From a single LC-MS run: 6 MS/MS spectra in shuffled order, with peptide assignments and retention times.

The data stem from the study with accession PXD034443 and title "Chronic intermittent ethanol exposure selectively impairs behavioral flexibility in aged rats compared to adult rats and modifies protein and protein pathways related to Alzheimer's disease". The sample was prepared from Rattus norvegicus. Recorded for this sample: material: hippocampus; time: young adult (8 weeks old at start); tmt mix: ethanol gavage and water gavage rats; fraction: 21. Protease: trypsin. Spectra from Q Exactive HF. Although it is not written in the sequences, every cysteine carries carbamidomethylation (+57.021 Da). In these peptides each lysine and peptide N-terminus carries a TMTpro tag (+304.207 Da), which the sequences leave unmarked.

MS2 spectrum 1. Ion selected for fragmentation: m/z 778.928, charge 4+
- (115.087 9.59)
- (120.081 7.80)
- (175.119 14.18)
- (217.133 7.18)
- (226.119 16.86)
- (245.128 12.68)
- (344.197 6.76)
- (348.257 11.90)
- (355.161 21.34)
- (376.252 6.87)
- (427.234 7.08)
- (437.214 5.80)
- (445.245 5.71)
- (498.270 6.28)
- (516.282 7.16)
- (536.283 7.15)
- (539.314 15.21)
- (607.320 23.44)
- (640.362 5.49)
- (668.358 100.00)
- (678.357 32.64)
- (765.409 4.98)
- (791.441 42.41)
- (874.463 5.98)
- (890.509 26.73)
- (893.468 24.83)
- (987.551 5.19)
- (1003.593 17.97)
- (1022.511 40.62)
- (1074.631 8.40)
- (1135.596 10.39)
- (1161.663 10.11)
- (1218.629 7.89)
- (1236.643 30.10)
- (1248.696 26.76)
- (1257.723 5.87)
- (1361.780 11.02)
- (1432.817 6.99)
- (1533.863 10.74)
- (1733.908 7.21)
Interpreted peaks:
120.081 → F immonium
175.119 → y1+
217.133 → PF-CO internal
226.119 → PQ internal
245.128 → PF internal
344.197 → PFV internal
348.257 → a1+
355.161 → EPQ internal
376.252 → b1+
437.214 → y3+
445.245 → TPFV internal
516.282 → PFVTA internal
536.283 → y4+
539.314 → b2+
607.320 → y5+
640.362 → a3+
668.358 → b3+
678.357 → y6+
765.409 → b4+
791.441 → y7+
890.509 → y8+
893.468 → b5+
1003.593 → y9+
1022.511 → b6+
1074.631 → y10+
1135.596 → b7+
1161.663 → y11+
1218.629 → b8-H2O+
1236.643 → b8+
1248.696 → y12+
1361.780 → y13+
1432.817 → y14+
1533.863 → y15+
1733.908 → b13-H2O+
Putative peptide: AYEPQELTPFVTAISSALVIAAVFDR, 0.99
Recorded at 108.5 min

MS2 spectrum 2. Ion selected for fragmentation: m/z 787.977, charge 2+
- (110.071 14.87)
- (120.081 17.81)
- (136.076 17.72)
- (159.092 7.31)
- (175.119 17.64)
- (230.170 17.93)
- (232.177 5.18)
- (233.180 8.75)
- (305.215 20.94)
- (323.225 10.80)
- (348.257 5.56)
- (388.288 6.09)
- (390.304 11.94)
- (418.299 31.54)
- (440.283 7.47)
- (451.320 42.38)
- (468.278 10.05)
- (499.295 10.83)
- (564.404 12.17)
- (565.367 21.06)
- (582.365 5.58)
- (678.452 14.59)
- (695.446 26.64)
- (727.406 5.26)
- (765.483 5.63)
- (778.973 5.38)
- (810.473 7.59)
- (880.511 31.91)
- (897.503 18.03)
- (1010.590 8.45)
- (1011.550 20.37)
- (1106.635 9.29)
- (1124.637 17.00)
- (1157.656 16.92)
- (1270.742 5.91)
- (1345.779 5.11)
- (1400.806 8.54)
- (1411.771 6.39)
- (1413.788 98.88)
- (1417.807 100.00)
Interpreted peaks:
120.081 → F immonium
305.215 → whole tag
390.304 → a1+
418.299 → b1+
451.320 → y1+
564.404 → y2+
565.367 → b2+
678.452 → b3+
695.446 → y3+
765.483 → b4+
778.973 → parent-H2O++
810.473 → y4+
880.511 → b5+
897.503 → y5+
1010.590 → y6+
1011.550 → b6+
1124.637 → b7+
1157.656 → y7+
Putative peptide: LFLSDMIK, 0.99
Recorded at 90.0 min

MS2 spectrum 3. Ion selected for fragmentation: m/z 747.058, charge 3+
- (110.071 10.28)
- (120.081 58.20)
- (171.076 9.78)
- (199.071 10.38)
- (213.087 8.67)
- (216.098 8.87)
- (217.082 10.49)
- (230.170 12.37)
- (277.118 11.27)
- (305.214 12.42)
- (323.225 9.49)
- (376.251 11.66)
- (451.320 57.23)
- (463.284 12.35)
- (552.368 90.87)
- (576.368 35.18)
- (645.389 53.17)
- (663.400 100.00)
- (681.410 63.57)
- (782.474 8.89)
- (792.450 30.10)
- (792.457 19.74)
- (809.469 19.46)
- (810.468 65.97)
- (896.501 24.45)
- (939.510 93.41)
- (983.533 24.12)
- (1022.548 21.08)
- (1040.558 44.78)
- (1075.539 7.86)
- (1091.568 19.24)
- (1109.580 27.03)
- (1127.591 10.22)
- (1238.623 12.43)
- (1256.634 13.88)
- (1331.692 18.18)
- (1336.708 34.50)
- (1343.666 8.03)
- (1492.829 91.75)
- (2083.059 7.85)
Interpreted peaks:
120.081 → F immonium
199.071 → SE-H2O internal
216.098 → SQ internal
217.082 → SE internal
277.118 → FE internal
305.214 → whole tag
376.251 → b1+
451.320 → y1+
463.284 → b2+
552.368 → y2+
576.368 → b3+
645.389 → b4-H2O+
663.400 → b4+
681.410 → y3+
782.474 → a5+
792.450 → y4-NH3+
792.457 → b5-H2O+
809.469 → y4+
810.468 → b5+
896.501 → y5+
939.510 → b6+
983.533 → y6+
1022.548 → b7-H2O+
1040.558 → b7+
1109.580 → b8-H2O+
1127.591 → b8+
1238.623 → b9-H2O+
1256.634 → b9+
1343.666 → b10+
Putative peptide: ASLSFETSESSQETK, 0.99
Recorded at 56.4 min

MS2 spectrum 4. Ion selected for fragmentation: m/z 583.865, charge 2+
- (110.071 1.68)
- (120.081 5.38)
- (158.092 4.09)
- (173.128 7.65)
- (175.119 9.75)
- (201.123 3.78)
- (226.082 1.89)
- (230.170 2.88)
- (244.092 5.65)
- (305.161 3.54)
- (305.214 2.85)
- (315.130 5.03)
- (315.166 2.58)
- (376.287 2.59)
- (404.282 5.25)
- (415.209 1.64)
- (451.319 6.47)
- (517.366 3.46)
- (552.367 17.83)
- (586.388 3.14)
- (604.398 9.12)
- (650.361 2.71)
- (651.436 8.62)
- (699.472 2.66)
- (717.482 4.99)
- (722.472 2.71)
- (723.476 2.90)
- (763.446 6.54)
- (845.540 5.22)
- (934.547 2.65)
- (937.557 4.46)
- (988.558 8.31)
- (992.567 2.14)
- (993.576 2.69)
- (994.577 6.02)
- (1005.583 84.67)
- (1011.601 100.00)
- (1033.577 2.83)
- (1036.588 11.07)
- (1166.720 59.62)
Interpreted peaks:
120.081 → F immonium
158.092 → y1-NH3+
175.119 → y1+
305.161 → y2-NH3+
305.214 → whole tag
376.287 → a1+
404.282 → b1+
517.366 → b2+
586.388 → b3-H2O+
604.398 → b3+
650.361 → y5+
699.472 → b4-H2O+
717.482 → b4+
763.446 → y6+
845.540 → b5+
1166.720 → parent+
Putative peptide: VLSLQFR, 0.99
Recorded at 72.4 min

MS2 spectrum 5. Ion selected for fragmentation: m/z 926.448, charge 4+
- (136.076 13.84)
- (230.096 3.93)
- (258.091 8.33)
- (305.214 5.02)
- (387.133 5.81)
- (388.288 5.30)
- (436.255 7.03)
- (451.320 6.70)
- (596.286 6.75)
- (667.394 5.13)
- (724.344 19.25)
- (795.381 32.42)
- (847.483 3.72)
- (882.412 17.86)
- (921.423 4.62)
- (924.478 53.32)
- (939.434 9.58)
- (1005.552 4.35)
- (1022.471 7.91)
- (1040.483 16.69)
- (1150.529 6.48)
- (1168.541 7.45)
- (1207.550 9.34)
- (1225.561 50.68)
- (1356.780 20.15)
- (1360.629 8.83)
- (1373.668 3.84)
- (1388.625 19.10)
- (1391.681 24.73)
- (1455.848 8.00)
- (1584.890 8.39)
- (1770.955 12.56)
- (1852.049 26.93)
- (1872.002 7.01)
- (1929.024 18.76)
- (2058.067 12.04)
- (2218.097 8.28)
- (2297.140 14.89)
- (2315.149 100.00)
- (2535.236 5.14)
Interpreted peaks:
136.076 → Y immonium
230.096 → PC-CO internal
258.091 → PC internal
305.214 → whole tag
387.133 → PCE internal
436.255 → b1+
451.320 → y1+
596.286 → b2+
667.394 → y3+
724.344 → b3+
795.381 → b4+
882.412 → b5+
921.423 → b6-H2O+
924.478 → y5+
939.434 → b6+
1022.471 → b7-H2O+
1040.483 → b7+
1150.529 → b8-H2O+
1168.541 → b8+
1207.550 → b9-H2O+
1225.561 → b9+
1356.780 → y6+
1360.629 → a10+
1373.668 → y19-H2O++
1388.625 → b10+
1455.848 → y7+
1584.890 → y8+
1770.955 → y10+
1872.002 → y11+
1929.024 → y12+
2058.067 → y13+
2218.097 → y14+
2297.140 → y15-H2O+
2315.149 → y15+
2535.236 → y17+
Putative peptide: MCQASGTQGYPCEGTGEEVKPCSEK, 0.99
Recorded at 47.5 min

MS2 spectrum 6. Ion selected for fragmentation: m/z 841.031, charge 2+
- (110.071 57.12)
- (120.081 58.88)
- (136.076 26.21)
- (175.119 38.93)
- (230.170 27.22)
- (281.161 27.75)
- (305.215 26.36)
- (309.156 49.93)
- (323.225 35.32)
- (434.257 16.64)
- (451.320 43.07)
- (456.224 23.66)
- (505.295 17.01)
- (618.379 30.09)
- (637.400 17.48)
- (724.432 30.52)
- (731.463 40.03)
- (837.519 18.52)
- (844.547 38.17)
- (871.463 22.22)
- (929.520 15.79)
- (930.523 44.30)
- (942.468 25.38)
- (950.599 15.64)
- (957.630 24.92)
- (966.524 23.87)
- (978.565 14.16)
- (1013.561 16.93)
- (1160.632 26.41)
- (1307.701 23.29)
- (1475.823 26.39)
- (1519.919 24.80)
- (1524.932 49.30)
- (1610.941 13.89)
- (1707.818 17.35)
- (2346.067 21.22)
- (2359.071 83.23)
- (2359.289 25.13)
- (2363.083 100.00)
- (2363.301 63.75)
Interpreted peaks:
305.215 → whole tag
434.257 → b1+
451.320 → y1+
505.295 → b2+
618.379 → b3+
637.400 → y2+
724.432 → y3+
731.463 → b4+
837.519 → y4+
844.547 → b5+
950.599 → y5+
957.630 → b6+
Putative peptide: EALLLLSWK, 0.99
Recorded at 96.5 min